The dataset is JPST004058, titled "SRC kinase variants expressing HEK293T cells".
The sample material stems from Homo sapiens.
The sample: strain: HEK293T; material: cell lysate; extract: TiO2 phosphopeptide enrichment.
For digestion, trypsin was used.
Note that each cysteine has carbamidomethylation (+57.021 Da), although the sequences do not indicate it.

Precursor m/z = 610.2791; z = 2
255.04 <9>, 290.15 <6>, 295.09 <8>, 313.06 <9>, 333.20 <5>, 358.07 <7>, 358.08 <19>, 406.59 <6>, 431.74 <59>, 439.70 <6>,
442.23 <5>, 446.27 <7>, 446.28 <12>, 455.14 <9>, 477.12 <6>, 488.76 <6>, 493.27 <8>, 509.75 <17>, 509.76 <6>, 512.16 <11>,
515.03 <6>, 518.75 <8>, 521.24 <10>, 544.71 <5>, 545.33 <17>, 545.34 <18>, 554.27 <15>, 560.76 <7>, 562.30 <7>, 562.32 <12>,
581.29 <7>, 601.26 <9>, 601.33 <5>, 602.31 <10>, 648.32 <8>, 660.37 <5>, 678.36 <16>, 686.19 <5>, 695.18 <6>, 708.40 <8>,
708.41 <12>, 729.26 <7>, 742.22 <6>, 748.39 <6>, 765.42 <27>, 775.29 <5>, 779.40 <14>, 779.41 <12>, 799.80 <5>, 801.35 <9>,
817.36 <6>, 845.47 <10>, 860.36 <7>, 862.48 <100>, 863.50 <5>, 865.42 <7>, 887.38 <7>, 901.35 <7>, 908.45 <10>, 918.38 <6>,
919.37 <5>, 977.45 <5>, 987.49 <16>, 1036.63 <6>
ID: Y(+79.97)NPGYVLASR 0.99
Mods: phosphorylation on Y1 | Chemical formula: C52H79N14O18P | Monoisotopic mass: 1218.5434 Da | Precursor mass error: +0.2 ppm | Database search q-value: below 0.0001 | Source protein: 5'-3' exoribonuclease 1 (XRN1, Q8IZH2) | Location: 911-920 | Taxon: Homo sapiens | Observed mass: 1218.544 Da | Residues the ladder does not order: A8-R10
Marked peaks: 862.48 = y8, 431.74 = y8²⁺, 765.42 = y7, 358.08 = b2, 545.34 = y5, 512.16 = b4, 455.14 = b3, 601.26 = prec-H2O²⁺, 708.40 = y6, 887.38 = b7, 446.27 = y4, 748.39 = y7-NH3, 488.76 = y9²⁺, 601.33 = int(PGYVLA)